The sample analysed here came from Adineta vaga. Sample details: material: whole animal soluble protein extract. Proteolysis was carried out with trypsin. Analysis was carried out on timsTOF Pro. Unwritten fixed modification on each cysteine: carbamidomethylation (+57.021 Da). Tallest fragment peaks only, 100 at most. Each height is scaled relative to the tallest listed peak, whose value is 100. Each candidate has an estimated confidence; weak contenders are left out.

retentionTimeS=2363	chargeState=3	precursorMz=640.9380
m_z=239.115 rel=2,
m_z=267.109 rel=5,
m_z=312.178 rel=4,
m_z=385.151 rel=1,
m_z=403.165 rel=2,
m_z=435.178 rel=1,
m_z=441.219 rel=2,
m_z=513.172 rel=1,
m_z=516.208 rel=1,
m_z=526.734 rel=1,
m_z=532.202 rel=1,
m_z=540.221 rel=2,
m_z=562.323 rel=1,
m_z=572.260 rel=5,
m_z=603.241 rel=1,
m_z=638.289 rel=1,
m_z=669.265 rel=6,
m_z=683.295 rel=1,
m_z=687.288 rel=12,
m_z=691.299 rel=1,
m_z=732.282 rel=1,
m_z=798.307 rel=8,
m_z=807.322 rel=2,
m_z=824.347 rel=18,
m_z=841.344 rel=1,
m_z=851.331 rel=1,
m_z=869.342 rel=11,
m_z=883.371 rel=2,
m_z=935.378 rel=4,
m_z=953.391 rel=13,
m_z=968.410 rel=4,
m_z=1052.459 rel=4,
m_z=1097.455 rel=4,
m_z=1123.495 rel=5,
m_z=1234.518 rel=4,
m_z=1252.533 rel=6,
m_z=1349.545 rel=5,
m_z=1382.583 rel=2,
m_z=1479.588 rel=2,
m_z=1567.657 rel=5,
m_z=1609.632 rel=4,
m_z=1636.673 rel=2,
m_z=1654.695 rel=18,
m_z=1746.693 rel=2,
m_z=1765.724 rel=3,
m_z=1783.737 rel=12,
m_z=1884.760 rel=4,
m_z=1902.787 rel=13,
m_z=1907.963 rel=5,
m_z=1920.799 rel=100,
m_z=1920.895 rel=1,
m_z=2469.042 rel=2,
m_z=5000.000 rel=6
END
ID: HESWEEAVEHDMEHR
Confidence: near certain, 99%
Chemical formula: C80H113N25O29S
Cleavages seen: 14 of 14
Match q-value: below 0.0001
Measured neutral mass: 1919.792 Da
What each peak is:
| m/z | ion |
|---|---|
| 239.115 | a2+ |
| 267.109 | b2+ |
| 312.178 | y2+ |
| 385.151 | internal ESW-H2O |
| 403.165 | internal ESW |
| 435.178 | b7++ |
| 441.219 | y3+ |
| 516.208 | internal WEEA |
| 526.734 | y8++ |
| 532.202 | internal ESWE |
| 540.221 | b4+ |
| 572.260 | y4+ |
| 669.265 | b5+ |
| 687.288 | y5+ |
| 691.299 | y11++ |
| 798.307 | b6+ |
| 807.322 | y6-NH3+ |
| 824.347 | y6+ |
| 841.344 | a7+ |
| 851.331 | b7-H2O+ |
| 869.342 | b7+ |
| 883.371 | y14-H2O++ |
| 935.378 | y7-H2O+ |
| 953.391 | y7+ |
| 968.410 | b8+ |
| 1052.459 | y8+ |
| 1097.455 | b9+ |
| 1123.495 | y9+ |
| 1234.518 | b10+ |
| 1252.533 | y10+ |
| 1349.545 | b11+ |
| 1567.657 | y12+ |
| 1609.632 | b13+ |
| 1636.673 | y13-H2O+ |
| 1654.695 | y13+ |
| 1746.693 | b14+ |
| 1765.724 | y14-H2O+ |
| 1783.737 | y14+ |
| 1920.799 | prec+ |